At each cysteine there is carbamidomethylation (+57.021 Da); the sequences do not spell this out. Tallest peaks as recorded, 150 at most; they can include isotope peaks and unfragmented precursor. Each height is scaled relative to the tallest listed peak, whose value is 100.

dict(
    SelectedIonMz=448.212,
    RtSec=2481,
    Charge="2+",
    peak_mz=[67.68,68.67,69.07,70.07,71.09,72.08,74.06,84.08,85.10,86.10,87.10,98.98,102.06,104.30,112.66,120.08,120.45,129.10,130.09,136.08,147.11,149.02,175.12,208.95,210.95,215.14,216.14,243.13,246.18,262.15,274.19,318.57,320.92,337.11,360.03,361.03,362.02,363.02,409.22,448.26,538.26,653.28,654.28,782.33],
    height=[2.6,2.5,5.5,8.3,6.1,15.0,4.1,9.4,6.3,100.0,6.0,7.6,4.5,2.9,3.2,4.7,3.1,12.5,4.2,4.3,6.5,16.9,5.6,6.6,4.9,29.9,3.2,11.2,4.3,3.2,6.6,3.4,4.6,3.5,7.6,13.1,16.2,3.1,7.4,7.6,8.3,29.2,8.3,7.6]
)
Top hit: IEDEFSR
Chance of being right: 99%
Modified residues: none
Monoisotopic mass: 894.4083 Da
Intensity explained: 53%
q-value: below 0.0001
Source protein: Tetratricopeptide repeat protein (BATR1942_09165, A0ABM5LXW7)
Taxon: Bacillus atrophaeus
Assigned peaks:
Imm-L/I	86.10
Imm-L/I isotope	87.10
Imm-E	102.06
Imm-F	120.08
y1+	175.12
a2+	215.14
a2+ isotope	216.14
b2+	243.13
y2+	262.15
y3+	409.22
y4+	538.26
y5+	653.28
y5+ isotope	654.28
y6+	782.33

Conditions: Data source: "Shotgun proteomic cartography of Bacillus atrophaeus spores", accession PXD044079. The analysed material came from Bacillus atrophaeus ATCC 9372. The sample: strain: ATCC 9372; material: spores; extract: SDS-PAGE single band, trypsin digest. Protein cleavage by trypsin. Which instrument? Q Exactive HF.